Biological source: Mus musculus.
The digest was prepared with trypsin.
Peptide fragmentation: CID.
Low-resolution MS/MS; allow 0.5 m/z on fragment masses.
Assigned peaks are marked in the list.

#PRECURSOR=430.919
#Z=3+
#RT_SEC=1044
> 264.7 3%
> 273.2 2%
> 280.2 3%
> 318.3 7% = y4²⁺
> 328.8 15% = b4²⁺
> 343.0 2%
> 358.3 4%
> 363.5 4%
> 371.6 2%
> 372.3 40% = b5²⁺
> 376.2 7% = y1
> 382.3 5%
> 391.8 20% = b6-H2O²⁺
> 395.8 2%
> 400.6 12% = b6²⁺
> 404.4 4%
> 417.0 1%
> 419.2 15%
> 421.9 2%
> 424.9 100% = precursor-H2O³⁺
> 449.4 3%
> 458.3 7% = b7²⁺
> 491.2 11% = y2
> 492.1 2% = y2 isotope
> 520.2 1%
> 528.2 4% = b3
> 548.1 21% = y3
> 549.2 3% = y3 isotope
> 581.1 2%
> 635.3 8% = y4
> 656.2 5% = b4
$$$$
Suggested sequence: [TMT6plex]-AVQQSGDK[TMT6plex]
Posterior probability: 99%
Theoretical neutral mass: 1289.7345 Da; Cleavages seen: 5 of 7; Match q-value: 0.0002; Organism: Mus musculus; Observed mass: 1289.735 Da; Order not shown by the fragments: A1-Q3